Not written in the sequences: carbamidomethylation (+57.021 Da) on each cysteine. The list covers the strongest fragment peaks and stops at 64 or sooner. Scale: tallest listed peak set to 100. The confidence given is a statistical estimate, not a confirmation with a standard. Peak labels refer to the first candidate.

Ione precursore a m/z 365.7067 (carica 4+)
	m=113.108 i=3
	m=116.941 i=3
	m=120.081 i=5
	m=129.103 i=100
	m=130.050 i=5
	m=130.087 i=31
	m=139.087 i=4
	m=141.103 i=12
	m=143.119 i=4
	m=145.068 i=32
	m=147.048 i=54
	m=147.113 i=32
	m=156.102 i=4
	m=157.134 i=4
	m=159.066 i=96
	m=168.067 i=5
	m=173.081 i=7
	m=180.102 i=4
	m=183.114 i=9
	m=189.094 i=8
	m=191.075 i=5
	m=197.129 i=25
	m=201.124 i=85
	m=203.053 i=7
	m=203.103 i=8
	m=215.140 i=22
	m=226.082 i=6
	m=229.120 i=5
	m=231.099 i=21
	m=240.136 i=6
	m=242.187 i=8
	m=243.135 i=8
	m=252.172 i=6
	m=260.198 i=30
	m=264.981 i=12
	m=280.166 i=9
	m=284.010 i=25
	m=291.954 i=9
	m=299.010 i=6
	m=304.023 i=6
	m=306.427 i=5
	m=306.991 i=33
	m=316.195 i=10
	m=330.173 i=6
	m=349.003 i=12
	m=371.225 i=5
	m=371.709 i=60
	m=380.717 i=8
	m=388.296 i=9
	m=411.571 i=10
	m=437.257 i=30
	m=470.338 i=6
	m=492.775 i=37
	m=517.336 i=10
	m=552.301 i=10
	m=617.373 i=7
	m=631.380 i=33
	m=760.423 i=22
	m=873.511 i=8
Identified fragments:
147.113	y1
260.198	y2
388.296	y3
517.336	y4
631.380	y5
316.195	y5^2
760.423	y6
380.717	y6^2
873.511	y7
437.257	y7^2
552.301	y9^2
229.120	b2
129.103	y1-H2O
130.087	y1-NH3
242.187	y2-H2O
371.709	y6-H2O^2
492.775	y8-H2O^2
201.124	a2
Match: DLKTELENEKLK [0.99]
PTMs: none | Formula: C63H110N16O23 | Calculated mass: 1458.7930 Da | Explained intensity: 50% | Backbone bonds with an ion: 9 of 11 | Precursor neutral mass: 1458.798 Da

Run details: Sample from Homo sapiens. Digestion was done with trypsin. Frag. method: HCD.